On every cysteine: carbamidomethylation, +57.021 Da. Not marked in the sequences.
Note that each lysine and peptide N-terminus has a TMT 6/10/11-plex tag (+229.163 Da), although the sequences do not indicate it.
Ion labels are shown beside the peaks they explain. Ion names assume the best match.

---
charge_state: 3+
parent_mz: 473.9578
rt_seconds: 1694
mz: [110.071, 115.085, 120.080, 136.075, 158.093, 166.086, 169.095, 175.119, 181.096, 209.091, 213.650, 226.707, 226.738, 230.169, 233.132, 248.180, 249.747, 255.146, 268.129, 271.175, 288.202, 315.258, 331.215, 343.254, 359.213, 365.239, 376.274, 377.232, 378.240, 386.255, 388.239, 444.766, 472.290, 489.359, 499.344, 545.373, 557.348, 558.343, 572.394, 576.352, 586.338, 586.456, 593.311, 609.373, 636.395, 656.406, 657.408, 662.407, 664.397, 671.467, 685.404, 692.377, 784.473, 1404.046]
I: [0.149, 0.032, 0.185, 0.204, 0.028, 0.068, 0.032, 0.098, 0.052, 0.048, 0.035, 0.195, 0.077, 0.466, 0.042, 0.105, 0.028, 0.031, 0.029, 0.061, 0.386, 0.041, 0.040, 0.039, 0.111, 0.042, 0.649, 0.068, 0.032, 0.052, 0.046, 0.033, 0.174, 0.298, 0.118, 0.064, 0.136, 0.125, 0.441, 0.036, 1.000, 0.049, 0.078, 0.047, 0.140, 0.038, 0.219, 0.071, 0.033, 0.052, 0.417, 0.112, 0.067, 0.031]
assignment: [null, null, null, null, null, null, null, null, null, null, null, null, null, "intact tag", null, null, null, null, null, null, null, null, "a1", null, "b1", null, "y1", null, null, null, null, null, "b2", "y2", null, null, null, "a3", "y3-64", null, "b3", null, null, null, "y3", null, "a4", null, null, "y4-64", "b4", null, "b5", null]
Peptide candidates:
- ELNVVM(ox)IK: almost certain
Precursor error: -4.0 ppm
Explained intensity: 58%
Bond coverage: 7 of 7
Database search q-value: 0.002
Neutral mass: 1418.852 Da
Stretches of unproven order: none

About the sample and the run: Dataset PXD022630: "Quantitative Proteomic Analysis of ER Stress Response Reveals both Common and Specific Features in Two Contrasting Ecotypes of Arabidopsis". Source species: Arabidopsis thaliana. Experimental condition: material: whole seedlings. Enzyme: trypsin. The fragmentation method was HCD, and the measurements were made on Q Exactive.